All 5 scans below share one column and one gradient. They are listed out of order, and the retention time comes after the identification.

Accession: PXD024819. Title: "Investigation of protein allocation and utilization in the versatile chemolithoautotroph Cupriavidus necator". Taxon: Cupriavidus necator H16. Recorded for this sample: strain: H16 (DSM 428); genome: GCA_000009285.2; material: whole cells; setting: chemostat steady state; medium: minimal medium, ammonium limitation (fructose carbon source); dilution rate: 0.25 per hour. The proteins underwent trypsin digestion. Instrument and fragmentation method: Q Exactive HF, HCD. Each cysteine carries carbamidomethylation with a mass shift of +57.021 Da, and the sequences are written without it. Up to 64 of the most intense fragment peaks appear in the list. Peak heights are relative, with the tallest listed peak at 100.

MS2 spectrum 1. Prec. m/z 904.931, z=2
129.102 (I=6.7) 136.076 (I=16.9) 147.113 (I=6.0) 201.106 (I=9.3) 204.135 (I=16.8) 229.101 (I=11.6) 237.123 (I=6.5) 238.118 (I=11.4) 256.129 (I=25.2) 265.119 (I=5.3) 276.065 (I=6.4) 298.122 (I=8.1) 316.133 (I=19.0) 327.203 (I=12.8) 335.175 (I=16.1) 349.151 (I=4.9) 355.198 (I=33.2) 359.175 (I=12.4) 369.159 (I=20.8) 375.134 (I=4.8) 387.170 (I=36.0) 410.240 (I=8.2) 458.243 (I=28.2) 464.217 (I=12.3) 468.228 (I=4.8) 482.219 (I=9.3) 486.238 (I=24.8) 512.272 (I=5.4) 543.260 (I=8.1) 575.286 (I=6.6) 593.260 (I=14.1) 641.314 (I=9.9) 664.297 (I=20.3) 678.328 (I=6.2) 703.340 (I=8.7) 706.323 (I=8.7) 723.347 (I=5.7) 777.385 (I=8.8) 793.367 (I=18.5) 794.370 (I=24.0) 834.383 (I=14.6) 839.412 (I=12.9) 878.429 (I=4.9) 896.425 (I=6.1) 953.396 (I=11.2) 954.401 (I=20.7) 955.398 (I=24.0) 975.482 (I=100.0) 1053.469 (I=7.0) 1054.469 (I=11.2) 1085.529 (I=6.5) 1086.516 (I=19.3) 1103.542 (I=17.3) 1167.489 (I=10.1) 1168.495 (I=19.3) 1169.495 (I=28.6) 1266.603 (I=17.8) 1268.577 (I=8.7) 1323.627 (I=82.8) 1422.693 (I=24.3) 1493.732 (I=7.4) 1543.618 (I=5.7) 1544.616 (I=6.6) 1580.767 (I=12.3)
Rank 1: MPSAVGYQPTLAEEMGK (confident)
Matched peaks:
ion	m/z
y1-H2O	129.102
imm Y	136.076
y1	147.113
a2	201.106
y2	204.135
b2	229.101
PSA-H2O internal	238.118
PSA internal	256.129
b3-H2O	298.122
b3	316.133
y3	335.175
GYQ internal	349.151
PSAV internal	355.198
a4	359.175
b4-H2O	369.159
b4	387.170
a5	458.243
y4	464.217
b5-H2O	468.228
b5	486.238
PTLAE internal	512.272
b6	543.260
PSAVGY internal	575.286
y5	593.260
PTLAEE internal	641.314
y6	664.297
a7	678.328
y13-NH3^2	703.340
b7	706.323
y7	777.385
b8	834.383
y16^2	839.412
y8	878.429
precursor-NH3^2	896.425
y9	975.482
y10-H2O	1085.529
y10-NH3	1086.516
y10	1103.542
y11	1266.603
y12	1323.627
y13	1422.693
y14	1493.732
y15	1580.767
Likely interfering peptide: YTDCVDVCPVDCFR (2+), giving b2 265.119, y3 482.219, y6 793.367, y7 953.396, y9 1167.489
Retention time: 43.2 min

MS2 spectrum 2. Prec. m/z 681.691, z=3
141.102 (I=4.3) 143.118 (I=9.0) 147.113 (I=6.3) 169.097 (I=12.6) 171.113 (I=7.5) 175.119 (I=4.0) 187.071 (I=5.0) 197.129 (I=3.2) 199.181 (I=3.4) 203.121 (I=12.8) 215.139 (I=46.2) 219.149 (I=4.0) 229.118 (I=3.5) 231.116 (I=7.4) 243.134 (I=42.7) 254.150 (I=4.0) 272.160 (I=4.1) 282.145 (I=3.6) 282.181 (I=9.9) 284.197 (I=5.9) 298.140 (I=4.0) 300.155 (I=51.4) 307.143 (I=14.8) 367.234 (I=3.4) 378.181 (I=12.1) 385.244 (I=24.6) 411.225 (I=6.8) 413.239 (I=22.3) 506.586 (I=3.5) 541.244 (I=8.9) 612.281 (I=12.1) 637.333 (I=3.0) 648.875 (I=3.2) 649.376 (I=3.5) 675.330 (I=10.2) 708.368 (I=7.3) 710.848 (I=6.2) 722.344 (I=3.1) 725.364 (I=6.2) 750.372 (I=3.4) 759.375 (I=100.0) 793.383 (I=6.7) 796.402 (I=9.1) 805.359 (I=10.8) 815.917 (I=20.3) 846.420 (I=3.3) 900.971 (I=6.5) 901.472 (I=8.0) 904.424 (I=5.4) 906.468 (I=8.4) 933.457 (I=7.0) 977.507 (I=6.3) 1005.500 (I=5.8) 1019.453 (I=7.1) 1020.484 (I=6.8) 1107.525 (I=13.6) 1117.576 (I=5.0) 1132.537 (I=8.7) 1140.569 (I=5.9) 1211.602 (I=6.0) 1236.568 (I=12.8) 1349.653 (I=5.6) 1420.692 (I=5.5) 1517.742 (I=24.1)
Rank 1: IEGIIPALESSHAIAYACK (confident)
Matched peaks:
ion	m/z
PA-CO internal	141.102
GI-CO internal	143.118
y1	147.113
PA internal	169.097
GI internal	171.113
EG internal	187.071
a2	215.139
b2	243.134
a3	272.160
b3-H2O	282.145
IPA internal	282.181
GII internal	284.197
b3	300.155
y2	307.143
y3	378.181
a4	385.244
PALE internal	411.225
b4	413.239
y4	541.244
y5	612.281
y12^2	675.330
y13^2	710.848
y6	725.364
y14-H2O^2	750.372
y14^2	759.375
y7	796.402
y15^2	815.917
y17^2	900.971
y17^2 13C	901.472
y8	933.457
y9	1020.484
y10	1107.525
y11	1236.568
y12	1349.653
y13	1420.692
y14	1517.742
Retention time: 47.6 min

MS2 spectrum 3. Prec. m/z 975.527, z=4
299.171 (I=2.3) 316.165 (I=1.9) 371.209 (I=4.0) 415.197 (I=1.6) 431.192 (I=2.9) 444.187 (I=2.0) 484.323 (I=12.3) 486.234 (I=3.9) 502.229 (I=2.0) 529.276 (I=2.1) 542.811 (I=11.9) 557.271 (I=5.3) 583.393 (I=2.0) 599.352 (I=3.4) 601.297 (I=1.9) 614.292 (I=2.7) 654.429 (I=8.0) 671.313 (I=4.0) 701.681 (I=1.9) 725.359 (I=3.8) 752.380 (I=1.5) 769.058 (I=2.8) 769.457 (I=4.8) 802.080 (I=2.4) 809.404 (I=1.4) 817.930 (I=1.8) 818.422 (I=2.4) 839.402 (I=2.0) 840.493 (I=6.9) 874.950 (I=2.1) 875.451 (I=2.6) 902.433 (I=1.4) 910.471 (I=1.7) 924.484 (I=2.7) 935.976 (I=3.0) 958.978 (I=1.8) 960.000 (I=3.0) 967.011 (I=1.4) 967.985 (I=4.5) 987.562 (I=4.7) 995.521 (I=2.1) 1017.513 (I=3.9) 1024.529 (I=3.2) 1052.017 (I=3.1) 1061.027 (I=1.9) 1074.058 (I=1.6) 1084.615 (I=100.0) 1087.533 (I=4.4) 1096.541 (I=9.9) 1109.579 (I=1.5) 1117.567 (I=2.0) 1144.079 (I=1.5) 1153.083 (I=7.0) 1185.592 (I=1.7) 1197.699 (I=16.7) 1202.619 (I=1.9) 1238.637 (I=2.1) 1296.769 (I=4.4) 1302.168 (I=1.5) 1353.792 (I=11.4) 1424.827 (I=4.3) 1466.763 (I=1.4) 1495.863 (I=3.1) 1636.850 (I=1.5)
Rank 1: AWLDAGGPAPALVAGHSLGEYSALVAAGVIPFADAVPLVR (confident)
Matched peaks:
ion	m/z
VAAG internal	299.171
PFA internal	316.165
b3	371.209
WLD internal	415.197
PFAD internal	431.192
y4	484.323
b4	486.234
PFADA internal	502.229
a5	529.276
y10^2	542.811
b5	557.271
y5	583.393
y11^2	599.352
PFADAV internal	601.297
b6	614.292
y6	654.429
b7	671.313
y7	769.457
b9	839.402
y8	840.493
b20^2	935.976
y9	987.562
b21^2	1017.513
b22-H2O^2	1052.017
b22^2	1061.027
y10	1084.615
b23-H2O^2	1087.533
b23^2	1096.541
b24-H2O^2	1144.079
b24^2	1153.083
y11	1197.699
b25^2	1202.619
y12	1296.769
b28^2	1302.168
y13	1353.792
y14	1424.827
b16-H2O	1466.763
y15	1495.863
Retention time: 76.8 min

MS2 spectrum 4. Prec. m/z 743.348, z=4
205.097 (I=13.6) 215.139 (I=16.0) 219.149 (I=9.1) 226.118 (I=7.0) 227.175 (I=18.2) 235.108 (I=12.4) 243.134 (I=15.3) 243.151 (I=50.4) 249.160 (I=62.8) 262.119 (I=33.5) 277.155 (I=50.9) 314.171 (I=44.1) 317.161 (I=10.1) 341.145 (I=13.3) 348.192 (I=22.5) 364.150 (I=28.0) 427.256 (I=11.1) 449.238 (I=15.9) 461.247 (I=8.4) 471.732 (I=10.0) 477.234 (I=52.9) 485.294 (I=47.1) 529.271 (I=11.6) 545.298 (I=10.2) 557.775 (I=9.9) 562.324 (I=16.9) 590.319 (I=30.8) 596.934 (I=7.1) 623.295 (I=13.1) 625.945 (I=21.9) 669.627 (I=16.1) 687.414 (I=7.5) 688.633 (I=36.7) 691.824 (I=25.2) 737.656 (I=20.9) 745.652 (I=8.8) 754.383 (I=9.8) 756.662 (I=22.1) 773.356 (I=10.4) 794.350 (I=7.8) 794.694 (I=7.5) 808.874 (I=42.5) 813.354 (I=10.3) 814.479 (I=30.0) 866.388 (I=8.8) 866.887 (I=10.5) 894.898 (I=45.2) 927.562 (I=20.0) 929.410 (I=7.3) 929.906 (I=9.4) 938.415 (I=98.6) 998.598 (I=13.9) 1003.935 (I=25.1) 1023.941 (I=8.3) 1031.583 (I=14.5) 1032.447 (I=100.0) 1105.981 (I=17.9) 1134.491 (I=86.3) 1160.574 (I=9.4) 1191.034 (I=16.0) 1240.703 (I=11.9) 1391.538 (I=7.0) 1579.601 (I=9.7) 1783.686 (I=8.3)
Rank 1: IYAELIGFGMSGDAYHMTAPNMDGPRR (confident)
Matched peaks:
ion	m/z
GF internal	205.097
EL-CO internal	215.139
LI internal	227.175
YA internal	235.108
EL internal	243.134
y4^2	243.151
a2	249.160
GFG internal	262.119
b2	277.155
AEL internal	314.171
b3	348.192
YAE internal	364.150
AELI internal	427.256
a4	449.238
y8^2	471.732
b4	477.234
y4	485.294
y10^2	557.775
a5	562.324
b5	590.319
y16^3	596.934
y11^2	623.295
y17^3	625.945
y18^3	669.627
y19^3	688.633
y12^2	691.824
y20^3	737.656
y21^3	756.662
y13^2	773.356
y22^3	794.350
y14^2	808.874
y15^2	866.388
y15^2 13C	866.887
y16^2	894.898
y17-H2O^2	929.410
y17-NH3^2	929.906
y17^2	938.415
y18^2	1003.935
y19-NH3^2	1023.941
y19^2	1032.447
y20^2	1105.981
y21^2	1134.491
y22^2	1191.034
Retention time: 50.4 min

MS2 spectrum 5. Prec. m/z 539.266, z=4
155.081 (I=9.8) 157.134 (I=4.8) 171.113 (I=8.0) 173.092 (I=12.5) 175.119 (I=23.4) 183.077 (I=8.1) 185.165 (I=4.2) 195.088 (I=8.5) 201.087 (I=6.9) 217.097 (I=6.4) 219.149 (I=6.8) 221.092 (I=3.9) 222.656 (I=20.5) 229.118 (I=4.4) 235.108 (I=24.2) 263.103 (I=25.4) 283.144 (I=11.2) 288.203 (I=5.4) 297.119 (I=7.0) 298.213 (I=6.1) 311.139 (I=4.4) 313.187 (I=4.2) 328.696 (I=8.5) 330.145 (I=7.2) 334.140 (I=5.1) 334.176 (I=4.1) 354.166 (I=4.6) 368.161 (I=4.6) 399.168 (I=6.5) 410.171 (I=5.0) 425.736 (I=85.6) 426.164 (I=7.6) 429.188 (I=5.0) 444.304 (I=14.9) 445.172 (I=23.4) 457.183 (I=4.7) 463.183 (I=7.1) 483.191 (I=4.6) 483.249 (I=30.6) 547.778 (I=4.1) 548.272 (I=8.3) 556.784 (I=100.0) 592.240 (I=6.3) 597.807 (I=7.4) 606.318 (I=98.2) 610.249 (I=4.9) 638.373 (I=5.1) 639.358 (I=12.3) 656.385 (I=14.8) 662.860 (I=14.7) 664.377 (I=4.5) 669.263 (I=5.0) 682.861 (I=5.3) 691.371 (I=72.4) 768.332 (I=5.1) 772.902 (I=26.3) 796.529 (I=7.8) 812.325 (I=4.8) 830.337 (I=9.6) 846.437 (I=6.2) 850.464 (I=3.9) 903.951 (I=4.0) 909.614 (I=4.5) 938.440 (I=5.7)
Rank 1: EAFDFYGIVFDGHPDLRR (confident)
Matched peaks:
ion	m/z
GI internal	171.113
a2	173.092
y1	175.119
b2-H2O	183.077
GH internal	195.088
b2	201.087
YG internal	221.092
y3^2	222.656
DL internal	229.118
FD-CO internal	235.108
FD internal	263.103
FY-CO internal	283.144
FY internal	311.139
y5^2	328.696
b3-H2O	330.145
AFD internal	334.140
YGI internal	334.176
FYG internal	368.161
FDF internal	410.171
y7^2	425.736
DFY internal	426.164
y3	444.304
b4-H2O	445.172
FDGH internal	457.183
b4	463.183
DFYG internal	483.191
y8^2	483.249
y9-H2O^2	547.778
y9-NH3^2	548.272
y9^2	556.784
b5-H2O	592.240
y10-NH3^2	597.807
y10^2	606.318
b5	610.249
y5-H2O	638.373
y5-NH3	639.358
y5	656.385
y11^2	662.860
y12-NH3^2	682.861
y12^2	691.371
y13^2	772.902
b7-H2O	812.325
b7	830.337
y14^2	846.437
y7	850.464
y15^2	903.951
Retention time: 54.7 min